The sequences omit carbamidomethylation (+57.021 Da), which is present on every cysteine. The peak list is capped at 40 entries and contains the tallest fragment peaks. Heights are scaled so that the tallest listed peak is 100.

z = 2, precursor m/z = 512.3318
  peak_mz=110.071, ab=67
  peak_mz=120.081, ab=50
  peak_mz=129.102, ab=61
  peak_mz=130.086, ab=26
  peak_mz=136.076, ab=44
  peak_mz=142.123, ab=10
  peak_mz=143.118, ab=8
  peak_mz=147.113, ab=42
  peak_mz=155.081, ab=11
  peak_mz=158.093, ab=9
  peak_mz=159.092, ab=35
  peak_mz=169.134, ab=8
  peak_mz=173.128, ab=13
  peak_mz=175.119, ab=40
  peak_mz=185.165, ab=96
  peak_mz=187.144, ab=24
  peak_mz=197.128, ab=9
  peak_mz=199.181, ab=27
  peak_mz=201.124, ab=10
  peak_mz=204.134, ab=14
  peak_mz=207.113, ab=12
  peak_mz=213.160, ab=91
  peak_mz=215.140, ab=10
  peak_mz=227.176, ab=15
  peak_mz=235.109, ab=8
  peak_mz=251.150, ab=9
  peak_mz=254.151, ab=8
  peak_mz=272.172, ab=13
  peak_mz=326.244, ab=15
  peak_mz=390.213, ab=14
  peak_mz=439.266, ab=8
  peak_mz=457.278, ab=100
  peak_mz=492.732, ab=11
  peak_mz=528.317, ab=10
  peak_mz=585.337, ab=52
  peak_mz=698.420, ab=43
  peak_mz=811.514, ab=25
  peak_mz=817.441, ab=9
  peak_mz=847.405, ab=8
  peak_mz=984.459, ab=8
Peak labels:
147.113 y(1) +K
204.134 y(2) +G
457.278 y(5) +PGV
528.317 y(6) +A
585.337 y(7) +G
698.420 y(8) +L
213.160 b(2) +VL
326.244 b(3) +L
129.102 y(1)-18
130.086 y(1)-17
185.165 a(2)
155.081 int(PG)
199.181 int(LL-28)
227.176 int(LL)
254.151 int(PGV)
Suggested sequence: VLLLGAPGVGK
Chance of being right: 0.99
Runners-up: -
Modifications: none; Monoisotopic mass: 1022.6488 Da; Precursor mass error: +0.2 ppm; Stretches of unproven order: V1-L2, P7-V9

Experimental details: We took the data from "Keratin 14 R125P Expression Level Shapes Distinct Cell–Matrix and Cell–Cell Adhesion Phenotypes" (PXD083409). Biological source: Homo sapiens. The sample: material: integrin adhesion complexes from keratinocytes; time: 72 h culture; extract: DTBP-crosslinked integrin adhesion complex isolation, in-gel trypsin digestion. Proteins were cut into peptides with trypsin. The instrument in this experiment was Q Exactive HF.